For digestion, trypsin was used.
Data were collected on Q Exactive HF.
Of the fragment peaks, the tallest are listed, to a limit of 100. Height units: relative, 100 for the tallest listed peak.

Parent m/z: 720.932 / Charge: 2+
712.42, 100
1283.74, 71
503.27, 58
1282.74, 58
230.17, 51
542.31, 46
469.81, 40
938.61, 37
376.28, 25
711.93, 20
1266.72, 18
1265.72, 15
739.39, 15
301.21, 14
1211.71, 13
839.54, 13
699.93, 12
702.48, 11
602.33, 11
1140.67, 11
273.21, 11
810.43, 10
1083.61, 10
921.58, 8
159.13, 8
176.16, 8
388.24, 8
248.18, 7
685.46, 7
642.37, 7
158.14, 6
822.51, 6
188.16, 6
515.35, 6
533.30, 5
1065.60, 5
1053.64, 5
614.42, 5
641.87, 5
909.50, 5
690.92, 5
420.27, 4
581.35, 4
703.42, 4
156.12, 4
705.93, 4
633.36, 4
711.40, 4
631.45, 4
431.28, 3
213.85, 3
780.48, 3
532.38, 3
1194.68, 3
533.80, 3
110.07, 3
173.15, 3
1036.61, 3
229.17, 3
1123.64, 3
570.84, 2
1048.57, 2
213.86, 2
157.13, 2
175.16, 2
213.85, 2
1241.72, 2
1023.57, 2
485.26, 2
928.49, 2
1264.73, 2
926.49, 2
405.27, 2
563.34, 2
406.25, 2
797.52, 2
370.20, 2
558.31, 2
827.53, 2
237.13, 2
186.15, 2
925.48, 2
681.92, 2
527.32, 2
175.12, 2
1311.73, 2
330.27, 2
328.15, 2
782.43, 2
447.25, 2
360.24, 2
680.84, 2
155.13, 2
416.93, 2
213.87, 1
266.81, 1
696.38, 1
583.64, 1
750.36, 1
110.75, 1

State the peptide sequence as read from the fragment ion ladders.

Charge 2+ and m/z 720.932 put the neutral mass of the precursor at 1439.849 Da.

Beginning at water plus a proton (19.018), read the y ions from the C-terminus:
y1 376.28: +357.26 = K(+229.16)
y2 532.38: +156.10 = R
y3 631.45: +99.07 = V
y4 702.48: +71.03 = A
y5 839.54: +137.06 = H
y6 938.61: +99.07 = V
y7 1053.64: +115.03 = D
y8 1140.67: +87.03 = S
Beyond the last y ion, up to the whole peptide (MH+): 300.19 = A with the terminal +229.16

b series read N-terminus first; origin at a proton (1.007):
b1 301.21: +300.20 = A with the terminal +229.16
b2 388.24: +87.03 = S
b3 503.27: +115.03 = D
b4 602.33: +99.06 = V
b5 739.39: +137.06 = H
b6 810.43: +71.04 = A
b7 909.50: +99.07 = V
b8 1065.60: +156.10 = R
Remainder from the last b ion to MH+ minus water: 357.25 = K(+229.16)

Matched to [+229.1629]-ASDVHAVRK[+229.1629], 1439.861 Da calc.

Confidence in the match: firm, 99%
Ion assignments:
precursor-NH3 2+	712.42
b3	503.27
cleaved tag	230.17
y6 2+	469.81
y6	938.61
y1	376.28
precursor-H2O 2+	711.93
b5	739.39
b1	301.21
y5	839.54
y4	702.48
b4	602.33
y8	1140.67
a1	273.21
b6	810.43
y6-NH3	921.58
b2	388.24
y4-NH3	685.46
y5-NH3	822.51
y2-NH3	515.35
b8 2+	533.30
b8	1065.60
y7	1053.64
y3-NH3	614.42
b7	909.50
y5 2+	420.27
a5	711.40
y3	631.45
y2	532.38
immonium H	110.07
y7-NH3	1036.61
y8-NH3	1123.64
y8 2+	570.84
b8-NH3	1048.57
b3-H2O	485.26
b5 2+	370.20
internal VH	237.13
y7 2+	527.32
a6	782.43
a2	360.24